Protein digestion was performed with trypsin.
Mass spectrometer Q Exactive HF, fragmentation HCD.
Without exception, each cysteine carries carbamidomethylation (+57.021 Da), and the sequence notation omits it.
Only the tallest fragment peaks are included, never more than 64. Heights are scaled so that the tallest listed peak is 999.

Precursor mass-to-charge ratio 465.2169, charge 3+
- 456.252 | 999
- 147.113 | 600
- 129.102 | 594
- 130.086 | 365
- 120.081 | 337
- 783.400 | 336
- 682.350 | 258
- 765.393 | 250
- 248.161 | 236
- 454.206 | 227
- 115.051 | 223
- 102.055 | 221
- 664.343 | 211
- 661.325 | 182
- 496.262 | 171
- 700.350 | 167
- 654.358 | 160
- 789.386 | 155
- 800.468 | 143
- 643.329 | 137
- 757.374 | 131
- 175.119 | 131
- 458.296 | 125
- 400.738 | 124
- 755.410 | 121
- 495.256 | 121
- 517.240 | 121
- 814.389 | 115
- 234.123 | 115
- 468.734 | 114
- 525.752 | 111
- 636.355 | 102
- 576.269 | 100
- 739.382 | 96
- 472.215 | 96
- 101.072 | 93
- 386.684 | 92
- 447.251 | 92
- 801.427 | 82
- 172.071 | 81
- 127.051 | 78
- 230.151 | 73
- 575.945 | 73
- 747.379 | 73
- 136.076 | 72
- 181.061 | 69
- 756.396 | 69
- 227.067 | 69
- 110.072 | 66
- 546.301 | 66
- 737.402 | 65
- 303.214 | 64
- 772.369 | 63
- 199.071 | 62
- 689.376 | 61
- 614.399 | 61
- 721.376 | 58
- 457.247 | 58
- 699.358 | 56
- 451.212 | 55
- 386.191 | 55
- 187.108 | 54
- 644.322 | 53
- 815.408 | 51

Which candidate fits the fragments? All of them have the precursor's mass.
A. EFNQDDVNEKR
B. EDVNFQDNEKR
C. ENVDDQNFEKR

B, that is, EDVNFQDNEKR. Match counts for b and y ions: 3 for A, 7 for B and 3 for C.

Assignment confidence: very high
Peak assignments: y1+ = 175.119, y2+ = 303.214, y4+ = 546.301, y5+ = 661.325, y6+ = 789.386, y7++ = 468.734, y8++ = 525.752, y6-H2O++ = 386.191, y6-NH3++ = 386.684, y8-NH3++ = 517.240, b2-H2O+ = 227.067, a1+ = 102.055, imm Q = 101.072, imm F = 120.081